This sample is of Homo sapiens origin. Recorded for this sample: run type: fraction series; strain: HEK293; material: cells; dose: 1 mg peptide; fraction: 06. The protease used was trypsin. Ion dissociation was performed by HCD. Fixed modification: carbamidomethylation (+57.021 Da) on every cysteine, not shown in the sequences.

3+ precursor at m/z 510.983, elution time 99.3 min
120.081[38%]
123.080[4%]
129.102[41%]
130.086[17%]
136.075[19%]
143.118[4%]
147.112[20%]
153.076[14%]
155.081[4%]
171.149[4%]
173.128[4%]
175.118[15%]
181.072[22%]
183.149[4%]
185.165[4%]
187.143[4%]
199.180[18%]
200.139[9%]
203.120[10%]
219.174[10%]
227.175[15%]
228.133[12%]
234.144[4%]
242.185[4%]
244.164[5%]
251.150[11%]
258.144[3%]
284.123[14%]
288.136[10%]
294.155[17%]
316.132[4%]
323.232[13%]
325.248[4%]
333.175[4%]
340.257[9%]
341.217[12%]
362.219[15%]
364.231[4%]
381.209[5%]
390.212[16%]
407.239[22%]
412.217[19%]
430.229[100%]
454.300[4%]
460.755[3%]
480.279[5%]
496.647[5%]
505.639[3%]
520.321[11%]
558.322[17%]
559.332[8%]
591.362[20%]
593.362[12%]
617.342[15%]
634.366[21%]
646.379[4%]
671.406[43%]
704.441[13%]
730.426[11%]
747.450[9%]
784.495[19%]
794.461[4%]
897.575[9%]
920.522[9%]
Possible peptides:
1) [Carbamyl]-HLILNLILKPGEK (prob. 0.99)
Modifications: carbamylation on the N-terminus
Intensity explained: 64%
Source protein: Transmembrane protein 131 (TMEM131, Q92545)
Position in protein: 923-935
Species: Homo sapiens
Precursor neutral mass: 1529.927 Da
Stretches of unproven order: G11-E12
Assignments:
m/z 430.229: y4
m/z 671.406: y6
m/z 129.102: y1-H2O
m/z 407.239: b3
m/z 181.072: b1
m/z 634.366: b5
m/z 147.112: y1
m/z 784.495: y7
m/z 412.217: y4-H2O
m/z 199.180: LI-CO internal
m/z 294.155: b2
m/z 558.322: y5
m/z 130.086: y1-NH3
m/z 617.342: b5-NH3
m/z 227.175: LI internal
m/z 153.076: a1
m/z 284.123: PGE internal
m/z 341.217: ILN internal
m/z 228.133: LN internal
m/z 520.321: b4
m/z 730.426: b6-NH3
m/z 747.450: b6
m/z 340.257: LIL internal
m/z 200.139: LN-CO internal
m/z 897.575: y8
m/z 454.300: LILN internal
m/z 242.185: LK internal
m/z 333.175: y3
m/z 155.081: PG internal
m/z 258.144: y2-H2O